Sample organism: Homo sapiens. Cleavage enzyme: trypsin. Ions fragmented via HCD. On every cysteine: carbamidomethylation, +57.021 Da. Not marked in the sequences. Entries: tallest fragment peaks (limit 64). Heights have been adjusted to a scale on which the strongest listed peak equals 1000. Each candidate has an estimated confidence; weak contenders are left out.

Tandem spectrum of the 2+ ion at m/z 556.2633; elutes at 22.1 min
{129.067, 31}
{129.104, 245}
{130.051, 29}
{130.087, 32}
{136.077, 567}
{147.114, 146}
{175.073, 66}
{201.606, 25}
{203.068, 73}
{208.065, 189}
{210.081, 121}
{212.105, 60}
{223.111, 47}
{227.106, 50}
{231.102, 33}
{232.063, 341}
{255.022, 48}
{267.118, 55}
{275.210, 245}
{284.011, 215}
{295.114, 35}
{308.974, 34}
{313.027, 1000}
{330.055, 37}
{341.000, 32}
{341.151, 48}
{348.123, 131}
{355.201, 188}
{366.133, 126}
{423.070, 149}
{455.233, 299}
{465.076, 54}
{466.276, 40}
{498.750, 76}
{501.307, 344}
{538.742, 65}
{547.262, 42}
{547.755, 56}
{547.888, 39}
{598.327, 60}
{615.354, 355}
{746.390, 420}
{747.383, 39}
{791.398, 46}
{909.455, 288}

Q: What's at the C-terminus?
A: Lysine, i.e. K.

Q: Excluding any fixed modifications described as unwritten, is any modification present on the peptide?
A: Yes. Modification entry: deamidation on N1.

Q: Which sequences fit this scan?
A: N(deam)SYMNPEKK - 0.99

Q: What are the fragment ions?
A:
- 147.114: y1+
- 275.210: y2+
- 501.307: y4+
- 615.354: y5+
- 746.390: y6+
- 909.455: y7+
- 455.233: y7++
- 498.750: y8++
- 203.068: b2+
- 366.133: b3+
- 129.104: y1-H2O+
- 130.087: y1-NH3+
- 598.327: y5-NH3+
- 348.123: b3-H2O+
- 175.073: a2+
- 547.262: prec-H2O++
- 547.755: prec-NH3++
- 212.105: internal NP
- 227.106: internal PE
- 267.118: internal YM-CO
- 295.114: internal YM
- 341.151: internal NPE
- 355.201: internal PEK
- 136.077: Y immonium

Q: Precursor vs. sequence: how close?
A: The calculated m/z equals 556.2581; accordingly, the error equals +9.4 ppm.

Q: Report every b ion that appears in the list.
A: b2 and b3.